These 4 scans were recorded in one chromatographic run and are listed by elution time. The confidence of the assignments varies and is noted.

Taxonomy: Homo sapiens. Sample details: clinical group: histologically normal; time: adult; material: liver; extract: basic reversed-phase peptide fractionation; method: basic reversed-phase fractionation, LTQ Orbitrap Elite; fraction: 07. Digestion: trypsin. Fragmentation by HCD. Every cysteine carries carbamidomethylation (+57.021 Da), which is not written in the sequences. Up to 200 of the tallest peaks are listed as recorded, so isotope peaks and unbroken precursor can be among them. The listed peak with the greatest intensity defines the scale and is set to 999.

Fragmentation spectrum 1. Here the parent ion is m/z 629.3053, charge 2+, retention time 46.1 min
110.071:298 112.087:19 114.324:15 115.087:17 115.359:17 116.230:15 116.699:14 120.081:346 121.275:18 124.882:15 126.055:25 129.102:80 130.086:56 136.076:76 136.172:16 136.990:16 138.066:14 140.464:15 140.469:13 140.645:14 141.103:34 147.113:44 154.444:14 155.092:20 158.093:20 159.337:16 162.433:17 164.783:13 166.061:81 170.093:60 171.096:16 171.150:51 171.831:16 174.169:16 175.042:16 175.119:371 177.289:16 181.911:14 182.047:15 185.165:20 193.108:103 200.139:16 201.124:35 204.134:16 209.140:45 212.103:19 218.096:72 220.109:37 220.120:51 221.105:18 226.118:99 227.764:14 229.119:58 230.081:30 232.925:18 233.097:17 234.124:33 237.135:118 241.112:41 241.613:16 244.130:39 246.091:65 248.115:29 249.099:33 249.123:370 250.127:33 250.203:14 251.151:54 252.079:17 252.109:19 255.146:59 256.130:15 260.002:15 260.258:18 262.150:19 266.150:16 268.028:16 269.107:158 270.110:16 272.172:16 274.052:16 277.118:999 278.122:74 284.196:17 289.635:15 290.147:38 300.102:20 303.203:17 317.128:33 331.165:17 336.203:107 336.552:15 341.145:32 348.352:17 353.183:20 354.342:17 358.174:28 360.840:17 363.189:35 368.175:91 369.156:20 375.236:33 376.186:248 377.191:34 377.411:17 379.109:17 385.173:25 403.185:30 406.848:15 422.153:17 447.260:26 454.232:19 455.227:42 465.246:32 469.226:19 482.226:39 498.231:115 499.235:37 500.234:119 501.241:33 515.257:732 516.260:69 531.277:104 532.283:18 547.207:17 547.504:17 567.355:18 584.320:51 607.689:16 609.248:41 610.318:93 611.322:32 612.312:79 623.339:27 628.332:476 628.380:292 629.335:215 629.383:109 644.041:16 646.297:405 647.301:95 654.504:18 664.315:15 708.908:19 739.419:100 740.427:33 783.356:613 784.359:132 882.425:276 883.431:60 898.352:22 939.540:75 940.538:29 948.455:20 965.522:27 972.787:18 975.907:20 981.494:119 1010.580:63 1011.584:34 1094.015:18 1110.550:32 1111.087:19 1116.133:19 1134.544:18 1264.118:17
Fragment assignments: 175.119 = y1+ +R | 290.147 = y2+ +D | 515.257 = y4+ +PQ | 646.297 = y5+ +M | 783.356 = y6+ +H | 882.425 = y7+ +V | 981.494 = y8+ +V | 277.118 = b2+ +FE | 376.186 = b3+ +V | 612.312 = b5+ +VH | 158.093 = y1-NH3+ | 498.231 = y4-NH3+ | 358.174 = b3-H2O+ | 249.123 = a2+ | 584.320 = a5+ | 201.124 = int. EV-CO | 209.140 = int. VH-CO | 226.118 = int. PQ | 229.119 = int. EV | 237.135 = int. VH | 241.112 = int. HM-CO | 269.107 = int. HM | 336.203 = int. VVH | 341.145 = int. PQD | 368.175 = int. VHM | 465.246 = int. EVVH | 110.071 = Imm-H | 112.087 = Imm-R-NH3 | 120.081 = Imm-F | 250.127 = a2+ iso1 | 270.110 = int. HM iso1 | 278.122 = b2+ iso1 | 377.191 = b3+ iso1 | 499.235 = y4-NH3+ iso1 | 516.260 = y4+ iso1 | 647.301 = y5+ iso1 | 784.359 = y6+ iso1 | 883.431 = y7+ iso1
Proposed sequence: FEVVHMPQDR
Posterior probability: 99%
Mass error: -0.9 ppm | Stretches of unproven order: F1-E2, P7-Q8

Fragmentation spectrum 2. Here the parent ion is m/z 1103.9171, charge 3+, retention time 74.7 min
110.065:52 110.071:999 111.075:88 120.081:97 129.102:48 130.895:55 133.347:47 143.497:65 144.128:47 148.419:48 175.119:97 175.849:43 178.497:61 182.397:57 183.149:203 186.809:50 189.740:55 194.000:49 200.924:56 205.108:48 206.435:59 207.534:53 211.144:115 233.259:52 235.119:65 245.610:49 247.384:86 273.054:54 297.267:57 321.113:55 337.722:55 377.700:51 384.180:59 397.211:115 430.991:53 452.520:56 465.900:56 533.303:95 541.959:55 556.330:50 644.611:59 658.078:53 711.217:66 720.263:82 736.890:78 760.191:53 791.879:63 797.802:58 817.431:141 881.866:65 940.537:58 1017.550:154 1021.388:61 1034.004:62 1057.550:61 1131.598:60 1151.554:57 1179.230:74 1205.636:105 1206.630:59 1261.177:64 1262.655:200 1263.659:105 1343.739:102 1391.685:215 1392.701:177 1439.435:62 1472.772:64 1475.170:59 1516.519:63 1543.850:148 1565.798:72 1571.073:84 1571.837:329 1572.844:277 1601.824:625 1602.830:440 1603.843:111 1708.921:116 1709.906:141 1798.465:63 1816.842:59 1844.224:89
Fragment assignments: 175.119 = y1+ +R | 533.303 = y5+ | 817.431 = y7+ +FH | 1017.550 = y9+ +TV | 1205.636 = y11+ +ST | 1262.655 = y12+ +G | 1391.685 = y13+ +E | 1601.824 = y15+ +PI | 1472.772 = b13+ | 736.890 = b13++ | 1571.837 = b14+ +V | 1708.921 = b15+ +H | 397.211 = b4-H2O+ | 1543.850 = a14+ | 183.149 = int. PL-CO | 211.144 = int. PL | 235.119 = int. HP | 110.071 = Imm-H | 120.081 = Imm-F | 111.075 = Imm-H iso1 | 1206.630 = y11+ iso1 | 1263.659 = y12+ iso1 | 1572.844 = b14+ iso1 | 1602.830 = y15+ iso1 | 1603.843 = y15+ iso2
Proposed sequence: LN[Deamidated]SVQSSERPLFLVHPIEGSTTVFHSLASR
Posterior probability: 80%
Alternative assignments: LNSVQ[Deamidated]SSERPLFLVHPIEGSTTVFHSLASR (confidence 10%)

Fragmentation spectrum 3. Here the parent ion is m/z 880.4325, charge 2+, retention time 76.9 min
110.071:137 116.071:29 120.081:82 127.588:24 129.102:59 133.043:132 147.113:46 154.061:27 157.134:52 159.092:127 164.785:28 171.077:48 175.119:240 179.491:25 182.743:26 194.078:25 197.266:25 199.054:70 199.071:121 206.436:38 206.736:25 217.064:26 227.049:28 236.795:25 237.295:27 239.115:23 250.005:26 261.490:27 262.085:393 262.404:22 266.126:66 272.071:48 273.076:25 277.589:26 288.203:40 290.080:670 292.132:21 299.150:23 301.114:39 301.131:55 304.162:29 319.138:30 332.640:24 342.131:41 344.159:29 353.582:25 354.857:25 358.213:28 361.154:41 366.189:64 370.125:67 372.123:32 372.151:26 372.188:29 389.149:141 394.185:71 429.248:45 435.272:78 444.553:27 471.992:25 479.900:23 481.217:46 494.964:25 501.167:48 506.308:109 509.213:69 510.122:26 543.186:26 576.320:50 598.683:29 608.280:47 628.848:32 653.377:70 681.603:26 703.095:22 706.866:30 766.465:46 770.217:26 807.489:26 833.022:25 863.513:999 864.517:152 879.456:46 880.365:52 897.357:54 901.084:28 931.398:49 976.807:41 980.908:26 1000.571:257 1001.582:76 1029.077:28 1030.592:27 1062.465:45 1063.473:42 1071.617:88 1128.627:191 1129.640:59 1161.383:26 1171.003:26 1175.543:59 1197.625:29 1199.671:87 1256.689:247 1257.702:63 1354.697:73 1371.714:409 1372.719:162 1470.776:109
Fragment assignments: 175.119 = y1+ +R | 288.203 = y2+ +L | 435.272 = y3+ +F | 506.308 = y4+ +A | 653.377 = y5+ +F | 766.465 = y6+ +L | 863.513 = y7+ +P | 1000.571 = y8+ +H | 1071.617 = y9+ +A | 1128.627 = y10+ +G | 1199.671 = y11+ +A | 1256.689 = y12+ +G | 628.848 = y12++ | 1371.714 = y13+ +N[Deamidated] | 1470.776 = y14+ +V | 290.080 = b2+ +CE | 389.149 = b3+ +V | 897.357 = b9+ | 1354.697 = y13-NH3+ | 272.071 = b2-H2O+ | 543.186 = b5-H2O+ | 133.043 = a1+ | 262.085 = a2+ | 361.154 = a3+ | 266.126 = int. GAH | 301.114 = int. N[Deamidated]GAG | 358.213 = int. PLF | 429.248 = int. PLFA | 576.320 = int. PLFAF | 110.071 = Imm-H | 120.081 = Imm-F | 864.517 = y7+ iso1 | 1001.582 = y8+ iso1 | 1129.640 = y10+ iso1 | 1257.702 = y12+ iso1 | 1372.719 = y13+ iso1
Proposed sequence: CEVN[Deamidated]GAGAHPLFAFLR
Posterior probability: 99%
Mass error: -0.4 ppm | Stretches of unproven order: C1-E2

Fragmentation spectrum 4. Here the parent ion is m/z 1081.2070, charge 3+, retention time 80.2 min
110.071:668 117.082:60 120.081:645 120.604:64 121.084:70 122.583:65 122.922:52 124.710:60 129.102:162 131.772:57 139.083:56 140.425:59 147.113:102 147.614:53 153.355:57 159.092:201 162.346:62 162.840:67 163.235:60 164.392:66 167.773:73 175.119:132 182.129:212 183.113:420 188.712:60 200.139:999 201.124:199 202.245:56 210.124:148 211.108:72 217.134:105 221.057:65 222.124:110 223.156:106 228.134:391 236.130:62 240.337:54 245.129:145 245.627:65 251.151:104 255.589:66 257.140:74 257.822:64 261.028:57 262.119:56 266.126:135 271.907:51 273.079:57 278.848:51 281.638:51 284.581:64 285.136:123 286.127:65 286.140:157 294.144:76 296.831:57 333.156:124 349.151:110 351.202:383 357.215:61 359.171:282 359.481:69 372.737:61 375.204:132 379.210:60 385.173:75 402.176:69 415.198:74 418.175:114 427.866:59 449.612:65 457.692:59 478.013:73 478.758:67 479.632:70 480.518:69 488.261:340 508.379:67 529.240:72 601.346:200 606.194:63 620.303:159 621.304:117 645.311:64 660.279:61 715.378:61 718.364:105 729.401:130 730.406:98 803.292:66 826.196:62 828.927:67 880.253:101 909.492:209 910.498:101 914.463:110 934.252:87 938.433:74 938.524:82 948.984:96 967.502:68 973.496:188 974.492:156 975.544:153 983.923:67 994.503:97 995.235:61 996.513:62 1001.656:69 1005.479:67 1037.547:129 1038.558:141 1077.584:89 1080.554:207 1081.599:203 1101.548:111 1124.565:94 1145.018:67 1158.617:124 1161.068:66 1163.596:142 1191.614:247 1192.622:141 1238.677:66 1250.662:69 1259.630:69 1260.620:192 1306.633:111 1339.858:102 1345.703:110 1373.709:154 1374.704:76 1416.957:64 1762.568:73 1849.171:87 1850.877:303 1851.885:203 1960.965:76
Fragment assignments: 147.113 = y1+ +K | 351.202 = y3+ +FG | 488.261 = y4+ +H | 601.346 = y5+ +L | 729.401 = y6+ +Q | 975.544 = y8+ +FV | 1191.614 = y10+ +SE | 1306.633 = y11+ +D | 1850.877 = y15+ | 228.134 = b2+ +QV | 375.204 = b3+ +F | 129.102 = y1-H2O+ | 645.311 = y11-NH3++ | 210.124 = b2-H2O+ | 211.108 = b2-NH3+ | 415.198 = b4-NH3+ | 994.503 = b9-H2O+ | 1259.630 = b11-H2O+ | 1260.620 = b11-NH3+ | 1373.709 = b12-NH3+ | 200.139 = a2+ | 217.134 = int. PF-CO | 223.156 = int. IH-CO | 245.129 = int. PF | 251.151 = int. IH | 257.140 = int. HF-CO | 262.119 = int. FN | 266.126 = int. HQ | 285.136 = int. HF | 333.156 = int. FGQ | 359.171 = int. PFN | 379.210 = int. IHQ | 660.279 = int. PFNWD | 110.071 = Imm-H | 120.081 = Imm-F | 159.092 = Imm-W | 121.084 = Imm-F iso1 | 730.406 = y6+ iso1 | 1192.622 = y10+ iso1 | 1374.704 = b12-NH3+ iso1 | 1851.885 = y15+ iso1
Proposed sequence: QVFGQTTIHQHIPFNWDSEFVQLHFGK selected as M+1
Posterior probability: 90%
Stretches of unproven order: Q1-V2, G4-I12, P13-W16, S18-E19, F20-V21, F25-G26